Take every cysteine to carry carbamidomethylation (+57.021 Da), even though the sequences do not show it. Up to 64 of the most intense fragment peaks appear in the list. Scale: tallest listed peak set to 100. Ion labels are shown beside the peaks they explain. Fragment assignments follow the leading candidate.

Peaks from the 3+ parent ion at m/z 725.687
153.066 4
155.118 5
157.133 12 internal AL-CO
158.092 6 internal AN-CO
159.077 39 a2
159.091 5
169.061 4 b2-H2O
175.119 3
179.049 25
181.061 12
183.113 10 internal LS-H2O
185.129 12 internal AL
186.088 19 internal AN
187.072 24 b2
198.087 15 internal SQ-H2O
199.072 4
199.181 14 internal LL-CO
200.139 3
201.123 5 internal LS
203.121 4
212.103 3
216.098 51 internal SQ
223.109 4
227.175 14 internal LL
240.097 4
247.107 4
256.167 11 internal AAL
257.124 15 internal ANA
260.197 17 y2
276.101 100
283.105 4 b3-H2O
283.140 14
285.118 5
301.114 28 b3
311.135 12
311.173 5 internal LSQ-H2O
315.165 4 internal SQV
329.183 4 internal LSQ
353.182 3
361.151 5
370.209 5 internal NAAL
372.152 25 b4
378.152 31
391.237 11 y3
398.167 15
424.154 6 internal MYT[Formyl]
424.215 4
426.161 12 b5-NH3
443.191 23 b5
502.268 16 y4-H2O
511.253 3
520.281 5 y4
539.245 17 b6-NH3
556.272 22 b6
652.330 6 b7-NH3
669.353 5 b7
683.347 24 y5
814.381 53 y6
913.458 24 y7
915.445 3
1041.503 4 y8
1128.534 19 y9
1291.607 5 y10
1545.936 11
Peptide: DANAALLSQYSQVMYT[Formyl]MLK
Assignment confidence: probable, 90%
Mods: formylation on T16; Molecular formula: C95H151N23O31S2; Monoisotopic mass: 2174.0388 Da; Bond coverage: 15 of 18; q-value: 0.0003; Source protein: Uncharacterized protein (SMACR_05559, A0A8S8ZTV1); Residues: 105-123; Species: Sordaria macrospora; Order not fixed by the main ion series: D1-A2, S8-Q9, L18-K19

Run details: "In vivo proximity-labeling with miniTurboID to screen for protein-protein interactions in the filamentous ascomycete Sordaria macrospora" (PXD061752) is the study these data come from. organism=Sordaria macrospora. Conditions of this sample: material: mycelium, biotin affinity-enriched proteins; medium: Biomalt maize medium. Digestion enzyme: trypsin. Instrument | Q Exactive HF. The peak lists were processed by MaxQuant, which moves fragments of known charge to their 1+ m/z.